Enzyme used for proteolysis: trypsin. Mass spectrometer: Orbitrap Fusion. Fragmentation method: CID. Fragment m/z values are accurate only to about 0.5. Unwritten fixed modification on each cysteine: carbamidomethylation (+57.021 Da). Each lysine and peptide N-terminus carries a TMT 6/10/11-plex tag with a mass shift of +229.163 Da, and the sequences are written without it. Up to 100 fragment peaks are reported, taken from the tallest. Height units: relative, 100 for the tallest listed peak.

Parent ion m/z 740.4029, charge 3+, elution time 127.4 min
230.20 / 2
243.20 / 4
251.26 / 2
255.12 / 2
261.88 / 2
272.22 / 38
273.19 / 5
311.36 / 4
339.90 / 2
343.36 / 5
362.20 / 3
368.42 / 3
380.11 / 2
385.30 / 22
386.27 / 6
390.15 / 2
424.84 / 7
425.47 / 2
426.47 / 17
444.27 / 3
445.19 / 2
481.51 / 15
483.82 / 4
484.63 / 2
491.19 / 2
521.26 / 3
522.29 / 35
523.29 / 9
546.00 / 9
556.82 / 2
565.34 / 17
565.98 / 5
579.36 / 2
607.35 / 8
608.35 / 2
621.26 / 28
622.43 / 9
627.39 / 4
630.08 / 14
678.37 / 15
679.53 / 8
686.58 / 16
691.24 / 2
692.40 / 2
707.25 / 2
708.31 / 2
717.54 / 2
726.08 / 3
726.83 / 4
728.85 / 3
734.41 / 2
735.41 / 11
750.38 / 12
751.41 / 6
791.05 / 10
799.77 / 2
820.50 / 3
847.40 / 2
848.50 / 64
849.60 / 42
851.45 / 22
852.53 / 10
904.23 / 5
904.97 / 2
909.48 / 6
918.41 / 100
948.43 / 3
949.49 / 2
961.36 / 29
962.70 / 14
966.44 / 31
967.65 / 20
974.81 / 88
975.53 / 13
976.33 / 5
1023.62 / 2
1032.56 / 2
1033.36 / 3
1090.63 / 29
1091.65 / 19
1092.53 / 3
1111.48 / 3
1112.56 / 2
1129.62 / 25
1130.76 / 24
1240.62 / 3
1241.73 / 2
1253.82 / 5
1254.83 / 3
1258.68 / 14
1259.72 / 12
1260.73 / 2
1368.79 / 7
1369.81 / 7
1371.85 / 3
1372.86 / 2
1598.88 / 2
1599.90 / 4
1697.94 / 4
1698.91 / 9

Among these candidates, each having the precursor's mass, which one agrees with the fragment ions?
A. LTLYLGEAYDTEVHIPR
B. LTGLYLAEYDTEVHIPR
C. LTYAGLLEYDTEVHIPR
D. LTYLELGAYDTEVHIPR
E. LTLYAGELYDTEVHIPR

Best fit: C

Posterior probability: 99%
Peak annotations:
- 272.22: y2
- 385.30: y3
- 522.29: y4
- 621.26: y5
- 311.36: y5++
- 750.38: y6
- 851.45: y7
- 966.44: y8
- 483.82: y8++
- 1129.62: y9
- 565.34: y9++
- 1258.68: y10
- 630.08: y10++
- 1371.85: y11
- 686.58: y11++
- 343.36: b1
- 444.27: b2
- 607.35: b3
- 678.37: b4
- 848.50: b6
- 961.36: b7
- 481.51: b7++
- 1090.63: b8
- 546.00: b8++
- 1253.82: b9
- 627.39: b9++
- 1368.79: b10
- 1598.88: b12
- 1697.94: b13
- 918.41: b14++
- 974.81: b15++
- 255.12: y2-NH3
- 1240.62: y10-H2O
- 791.05: b12-H2O++
- 579.36: a3
- 426.47: y7++ or b2-H2O
- 735.41: b5 or b11++
- 386.27: y3 isotope
- 523.29: y4 isotope
- 608.35: b3 isotope
- 622.43: y5 isotope
- 679.53: b4 isotope
- 751.41: y6 isotope
- 852.53: y7 isotope
- 1091.65: b8 isotope
- 1241.73: y10-H2O isotope
- 1254.83: b9 isotope
- 1259.72: y10 isotope
- 1369.81: b10 isotope
- 1372.86: y11 isotope